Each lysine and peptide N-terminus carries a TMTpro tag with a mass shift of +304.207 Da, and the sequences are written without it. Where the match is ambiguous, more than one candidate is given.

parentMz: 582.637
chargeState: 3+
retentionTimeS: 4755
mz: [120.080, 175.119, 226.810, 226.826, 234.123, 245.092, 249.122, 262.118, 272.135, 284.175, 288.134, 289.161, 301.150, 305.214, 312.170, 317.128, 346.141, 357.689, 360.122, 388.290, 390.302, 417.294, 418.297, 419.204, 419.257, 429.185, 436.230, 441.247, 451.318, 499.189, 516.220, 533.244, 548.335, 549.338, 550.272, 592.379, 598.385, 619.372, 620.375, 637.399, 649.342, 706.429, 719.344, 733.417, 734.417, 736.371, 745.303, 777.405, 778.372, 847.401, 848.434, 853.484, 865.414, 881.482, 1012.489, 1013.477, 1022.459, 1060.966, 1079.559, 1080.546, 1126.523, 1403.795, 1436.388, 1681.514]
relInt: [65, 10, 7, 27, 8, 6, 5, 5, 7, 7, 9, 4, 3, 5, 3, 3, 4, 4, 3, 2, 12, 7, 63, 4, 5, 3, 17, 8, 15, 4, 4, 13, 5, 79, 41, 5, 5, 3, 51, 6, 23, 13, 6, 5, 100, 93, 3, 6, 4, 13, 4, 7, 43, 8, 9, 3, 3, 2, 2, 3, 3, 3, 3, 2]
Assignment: LMANFESVNFNR (prob. 0.99)
Modifications: only the fixed ones | Formula: C71[13C]7H121N19[15N]2O22S | Intensity explained: 77% | Protein: RNA polymerase sigma factor SigA (rpoD, Q6MR57) | Organism: Bdellovibrio bacteriovorus | Measured neutral mass: 1744.889 Da | Stretches of unproven order: none
Fragment matches:
immonium F	120.080
y1	175.119
internal NF-CO	234.123
internal NF	262.118
y2-NH3	272.135
y2	289.161
internal SVN	301.150
tag ion	305.214
internal MAN	317.128
a1	390.302
b1	418.297
y3-NH3	419.204
y3	436.230
y4-NH3	533.244
b2	549.338
y4	550.272
a3	592.379
b3	620.375
y5	649.342
y6-NH3	719.344
b4	734.417
y6	736.371
y7-H2O	847.401
y7	865.414
b5	881.482
y8	1012.489
b7-H2O	1079.559
y9	1126.523

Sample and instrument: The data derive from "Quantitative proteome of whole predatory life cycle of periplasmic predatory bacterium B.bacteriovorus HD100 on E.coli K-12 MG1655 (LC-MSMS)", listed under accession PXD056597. This sample is of Bdellovibrio bacteriovorus HD100 origin. Experimental condition: strain: HD100 and K-12 MG1655; material: cell pellet; genotype: wild type; medium: Ca/HEPES buffer. The protease used was trypsin. Recorded on Orbitrap Fusion Lumos.